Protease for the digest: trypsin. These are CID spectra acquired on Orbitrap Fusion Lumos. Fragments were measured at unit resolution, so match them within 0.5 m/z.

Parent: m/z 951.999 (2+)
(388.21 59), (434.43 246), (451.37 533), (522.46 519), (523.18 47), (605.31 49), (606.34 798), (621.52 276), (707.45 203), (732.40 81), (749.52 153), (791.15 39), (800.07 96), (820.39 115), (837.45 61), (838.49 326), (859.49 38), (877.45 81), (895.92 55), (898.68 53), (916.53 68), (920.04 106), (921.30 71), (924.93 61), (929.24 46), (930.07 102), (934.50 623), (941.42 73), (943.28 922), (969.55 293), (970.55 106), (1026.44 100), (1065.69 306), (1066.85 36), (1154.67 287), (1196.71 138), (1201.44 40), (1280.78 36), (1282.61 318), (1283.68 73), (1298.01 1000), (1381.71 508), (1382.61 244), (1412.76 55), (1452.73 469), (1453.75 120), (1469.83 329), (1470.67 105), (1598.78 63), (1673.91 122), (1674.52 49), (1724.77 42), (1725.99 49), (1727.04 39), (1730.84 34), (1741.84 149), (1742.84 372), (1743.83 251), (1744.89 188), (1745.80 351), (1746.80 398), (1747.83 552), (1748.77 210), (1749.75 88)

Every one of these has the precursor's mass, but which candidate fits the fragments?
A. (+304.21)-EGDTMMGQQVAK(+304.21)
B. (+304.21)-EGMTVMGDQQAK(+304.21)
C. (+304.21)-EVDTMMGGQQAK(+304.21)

A

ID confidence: 0.99
Marked peaks: 434.43 (b1) | 451.37 (y1) | 522.46 (y2) | 606.34 (b3) | 621.52 (y3) | 707.45 (b4) | 749.52 (y4) | 820.39 (b5-H2O) | 838.49 (b5) | 877.45 (y5) | 934.50 (y6) | 943.28 (precursor-H2O^2) | 969.55 (b6) | 970.55 (b6+i) | 1026.44 (b7) | 1065.69 (y7) | 1066.85 (y7+i) | 1154.67 (b8) | 1196.71 (y8) | 1280.78 (y9-NH3) | 1282.61 (b9) | 1283.68 (b9+i) | 1298.01 (y9) | 1381.71 (b10) | 1382.61 (b10+i) | 1412.76 (y10) | 1452.73 (b11) | 1453.75 (b11+i) | 1469.83 (y11) | 1470.67 (y11+i)